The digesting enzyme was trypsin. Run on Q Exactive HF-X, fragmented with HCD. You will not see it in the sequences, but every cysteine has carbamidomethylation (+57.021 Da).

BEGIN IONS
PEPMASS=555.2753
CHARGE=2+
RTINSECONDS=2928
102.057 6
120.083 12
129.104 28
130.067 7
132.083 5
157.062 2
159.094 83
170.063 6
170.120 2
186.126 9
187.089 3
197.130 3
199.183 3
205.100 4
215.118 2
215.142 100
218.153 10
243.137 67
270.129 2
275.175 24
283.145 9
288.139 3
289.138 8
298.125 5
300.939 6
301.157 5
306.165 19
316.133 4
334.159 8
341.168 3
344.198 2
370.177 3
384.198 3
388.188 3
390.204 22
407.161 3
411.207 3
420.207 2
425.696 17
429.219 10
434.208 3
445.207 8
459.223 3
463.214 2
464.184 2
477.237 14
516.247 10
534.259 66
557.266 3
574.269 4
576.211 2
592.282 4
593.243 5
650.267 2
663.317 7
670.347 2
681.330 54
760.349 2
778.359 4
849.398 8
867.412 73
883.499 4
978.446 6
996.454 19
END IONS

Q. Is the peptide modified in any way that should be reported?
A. Yes. Modification list: deamidation on N7.

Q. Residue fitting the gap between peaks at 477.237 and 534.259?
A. The two peaks differ by 57.022; this matches glycine (G), residue mass 57.021.

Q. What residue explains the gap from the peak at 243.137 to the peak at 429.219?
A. Gap of 186.082 observed, consistent with residue mass 186.079 for tryptophan (W).

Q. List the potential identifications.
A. IEWFGSN[Deamidated]GKA
Posterior probability: 0.99

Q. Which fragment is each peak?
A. E immonium (102.057), F immonium (120.083), W immonium (159.094), int(GK) (186.126), int(FG) (205.100), a2 (215.142), y2 (218.153), b2 (243.137), y3 (275.175), int(EW-CO) (288.139), int(EW-H2O) (298.125), int(N[Deamidated]GK) (301.157), int(WF-CO) (306.165), int(EW) (316.133), int(WF) (334.159), y7++ (341.168), int(SN[Deamidated]GK) (388.188), y4 (390.204), int(FGSN[Deamidated]) (407.161), b3-H2O (411.207), y8-NH3++ (425.696), b3 (429.219), y8++ (434.208), y5-H2O (459.223), y5 (477.237), y6-H2O (516.247), y6 (534.259), y7-H2O (663.317), y7 (681.330), y8-H2O (849.398), y8 (867.412), y9-H2O (978.446), y9 (996.454)

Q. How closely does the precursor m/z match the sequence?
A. Calculated m/z: 555.2667; error: +15.4 ppm.

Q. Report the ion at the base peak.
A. m/z 215.142 is identified as a2, representing the first 2 residues (IE), charge 1+, minus CO.

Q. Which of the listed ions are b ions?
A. b2 and b3.

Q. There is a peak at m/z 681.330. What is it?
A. Assignment for m/z 681.330: y7, i.e. the last 7 residues (FGSNGKA), charge 1+.